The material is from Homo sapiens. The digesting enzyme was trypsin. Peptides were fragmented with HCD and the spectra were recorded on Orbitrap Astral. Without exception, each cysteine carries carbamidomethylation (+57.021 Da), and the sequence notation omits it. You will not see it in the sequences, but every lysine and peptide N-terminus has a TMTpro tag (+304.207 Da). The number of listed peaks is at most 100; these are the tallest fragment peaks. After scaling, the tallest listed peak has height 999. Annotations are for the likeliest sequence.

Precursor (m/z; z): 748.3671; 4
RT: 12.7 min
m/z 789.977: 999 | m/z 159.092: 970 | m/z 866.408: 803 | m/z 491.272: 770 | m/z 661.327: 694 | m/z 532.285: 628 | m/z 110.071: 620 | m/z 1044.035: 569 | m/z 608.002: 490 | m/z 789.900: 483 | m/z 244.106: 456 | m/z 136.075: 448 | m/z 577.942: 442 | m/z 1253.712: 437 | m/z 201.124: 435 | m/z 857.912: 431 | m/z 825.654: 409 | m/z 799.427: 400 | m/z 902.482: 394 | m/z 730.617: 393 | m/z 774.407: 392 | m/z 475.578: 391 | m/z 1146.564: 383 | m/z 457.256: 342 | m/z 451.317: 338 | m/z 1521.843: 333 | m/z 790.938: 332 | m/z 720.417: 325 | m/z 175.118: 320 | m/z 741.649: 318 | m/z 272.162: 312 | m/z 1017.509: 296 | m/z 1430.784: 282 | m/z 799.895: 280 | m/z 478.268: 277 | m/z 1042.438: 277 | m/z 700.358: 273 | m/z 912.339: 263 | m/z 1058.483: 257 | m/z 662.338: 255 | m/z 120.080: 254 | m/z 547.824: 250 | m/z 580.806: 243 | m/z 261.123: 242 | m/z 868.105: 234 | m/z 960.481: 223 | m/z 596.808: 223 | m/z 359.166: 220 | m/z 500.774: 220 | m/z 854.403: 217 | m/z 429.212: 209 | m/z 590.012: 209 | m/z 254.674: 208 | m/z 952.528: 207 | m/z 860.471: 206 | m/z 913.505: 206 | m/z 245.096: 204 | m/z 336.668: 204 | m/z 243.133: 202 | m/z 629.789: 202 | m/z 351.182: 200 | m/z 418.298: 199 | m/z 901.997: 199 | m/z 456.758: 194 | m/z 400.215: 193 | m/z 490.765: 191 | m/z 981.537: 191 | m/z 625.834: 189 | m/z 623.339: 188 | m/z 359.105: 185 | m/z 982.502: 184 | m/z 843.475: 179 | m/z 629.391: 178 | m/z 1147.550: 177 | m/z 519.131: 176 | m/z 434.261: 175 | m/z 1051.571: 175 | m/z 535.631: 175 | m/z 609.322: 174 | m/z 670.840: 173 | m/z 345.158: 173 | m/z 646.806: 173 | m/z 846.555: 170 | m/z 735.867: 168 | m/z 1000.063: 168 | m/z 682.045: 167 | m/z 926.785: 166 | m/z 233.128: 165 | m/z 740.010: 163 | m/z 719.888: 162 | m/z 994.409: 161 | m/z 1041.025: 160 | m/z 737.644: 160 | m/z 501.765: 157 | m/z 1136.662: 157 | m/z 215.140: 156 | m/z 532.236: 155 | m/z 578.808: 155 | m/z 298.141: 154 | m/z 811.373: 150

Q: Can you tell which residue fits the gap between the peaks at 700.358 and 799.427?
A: It works out to 99.069, which fits valine (V) (residue mass 99.068).

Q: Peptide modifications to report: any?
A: No, nothing to report.

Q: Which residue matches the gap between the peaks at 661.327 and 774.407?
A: The gap equals 113.080 and corresponds to leucine or isoleucine (L/I), which has a residue mass of 113.084.

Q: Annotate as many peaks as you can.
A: 175.118 is y1, 532.285 is y5, 661.327 is y6, 774.407 is y7, 960.481 is y8, 1017.509 is y9, 1146.564 is y10, 434.261 is b1, 700.358 is b3, 799.427 is b4, 400.215 is b4++, 456.758 is b5++, 866.408 is b12++, 359.166 is y3-NH3, 457.256 is y4-H2O, 981.537 is b6-H2O, 491.272 is b6-H2O++, 735.867 is b10-H2O++, 799.895 is b11-H2O++, 429.212 is internal WLE, 110.071 is immonium H, 159.092 is immonium W

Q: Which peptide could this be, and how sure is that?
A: EHEVLSLCSEQDIEGWLEGVNSR
Confidence in the match: high, 99%

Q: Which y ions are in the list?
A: y1, y5, y6, y7, y8, y9 and y10.